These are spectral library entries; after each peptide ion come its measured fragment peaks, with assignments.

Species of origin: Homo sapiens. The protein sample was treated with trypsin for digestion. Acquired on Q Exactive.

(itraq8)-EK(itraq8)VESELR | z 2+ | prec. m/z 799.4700
110.072 33
112.087 5 immonium R-NH3
127.087 3
139.087 11
141.093 23
141.102 6
143.100 33
143.110 3
145.100 31
145.110 15
147.109 23
149.116 5
157.097 7
158.081 9
158.092 11 y1-NH3
159.104 8
160.088 50
161.110 12
162.095 55
163.098 89
163.111 15
171.076 4
175.119 52 y1
201.183 100
203.184 35
205.191 22
219.193 46
221.194 18
223.201 4
285.216 4
288.203 35 y2
290.145 14
305.208 21
313.209 7
323.219 10
376.244 4
404.278 5
418.293 9
434.252 16 b1
451.316 17
504.277 11 y4
638.367 8
655.268 10
689.372 8
690.377 22
732.398 8 y6
749.455 4
776.456 8
790.457 10 parent-H2O^2+
1164.674 10 y7
1166.644 4
1275.719 7
1276.708 8
1292.731 15 b6-H2O
1293.735 45 b6-NH3
1295.721 4
1377.762 4
1379.748 4
1437.805 5
1451.829 4
1453.851 4
1454.833 4
1455.839 6
1456.804 5
Confidence: very strong

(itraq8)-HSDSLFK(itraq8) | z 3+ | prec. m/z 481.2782
101.071 12
102.055 10
110.072 100 immonium H
129.102 8
130.066 6
136.076 9
139.086 11
141.093 25
141.103 7
143.100 33
145.100 38
145.110 14
147.109 19
149.117 9
153.109 27
157.097 6
158.081 16
159.092 6
159.104 19
160.088 67
161.110 17
162.094 69
163.098 74
163.111 22
175.119 21
176.114 6
201.183 69
203.184 32
205.190 15
207.640 6
215.120 9
219.193 39
221.194 18
221.638 19 b1^2+
223.201 8
255.086 6
265.153 7 b2^2+
271.102 6
305.209 27 tag ion
313.660 10 b3-H2O^2+
322.667 20 b3^2+
323.219 10
332.187 8
352.185 8
357.177 28 b4-H2O^2+
362.230 6
366.183 17 b4^2+
369.224 8
371.708 7
374.229 7
429.223 16
433.265 6
437.736 12
440.279 9
442.268 10 b1
451.315 72 y1
477.296 5
493.252 30
504.302 5
528.771 20
578.319 9
580.360 7
598.384 19 y2
634.369 6
Confidence: very strong